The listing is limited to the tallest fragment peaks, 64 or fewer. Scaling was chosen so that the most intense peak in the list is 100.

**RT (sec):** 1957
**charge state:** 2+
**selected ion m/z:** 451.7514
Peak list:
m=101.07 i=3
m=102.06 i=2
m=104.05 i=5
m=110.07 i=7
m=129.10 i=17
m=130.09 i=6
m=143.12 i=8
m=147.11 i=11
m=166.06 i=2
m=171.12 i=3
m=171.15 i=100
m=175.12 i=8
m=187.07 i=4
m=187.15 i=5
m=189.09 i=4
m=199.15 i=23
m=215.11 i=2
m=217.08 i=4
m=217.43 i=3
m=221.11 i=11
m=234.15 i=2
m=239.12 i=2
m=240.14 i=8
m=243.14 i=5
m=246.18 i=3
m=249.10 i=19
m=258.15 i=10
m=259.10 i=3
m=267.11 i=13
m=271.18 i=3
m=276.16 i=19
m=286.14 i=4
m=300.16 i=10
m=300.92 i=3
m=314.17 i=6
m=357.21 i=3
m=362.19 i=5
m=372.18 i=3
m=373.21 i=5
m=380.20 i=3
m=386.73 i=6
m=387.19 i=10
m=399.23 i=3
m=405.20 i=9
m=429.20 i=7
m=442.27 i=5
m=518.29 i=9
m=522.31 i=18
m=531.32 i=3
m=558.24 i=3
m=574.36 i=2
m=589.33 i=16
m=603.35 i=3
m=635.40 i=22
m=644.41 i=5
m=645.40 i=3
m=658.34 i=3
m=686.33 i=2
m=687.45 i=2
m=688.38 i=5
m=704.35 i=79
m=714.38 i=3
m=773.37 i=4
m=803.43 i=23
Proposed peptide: VVDALEEK
Conf.: 99%
PTMs: none | Elemental formula: C39H67N9O15 | Mass error: +13.9 ppm | Matched intensity: 63% | Backbone bonds with an ion: 7 of 7 | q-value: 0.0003 | Protein: Arginine--tRNA ligase (argS, A0ABS7V4N9) | Residues the ladder does not order: none
Explained peaks:
* 102.06 = immonium E
* 129.10 = y1-H2O
* 130.09 = y1-NH3
* 147.11 = y1
* 171.15 = a2
* 187.07 = DA internal
* 199.15 = b2
* 215.11 = VD internal
* 243.14 = LE internal
* 258.15 = y2-H2O
* 259.10 = EE internal
* 276.16 = y2
* 286.14 = VDA internal
* 300.16 = DAL internal
* 314.17 = b3
* 372.18 = LEE internal
* 387.19 = y3-H2O
* 399.23 = VDAL internal
* 405.20 = y3
* 429.20 = DALE internal
* 518.29 = y4
* 589.33 = y5
* 704.35 = y6
* 803.43 = y7

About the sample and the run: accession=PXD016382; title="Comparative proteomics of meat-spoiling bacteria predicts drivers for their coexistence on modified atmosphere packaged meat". Sample conditions: material: bacterial cells; medium: meat simulation medium; time: exponential growth phase. Enzyme used for proteolysis: trypsin. Acquired on Q Exactive HF-X with HCD.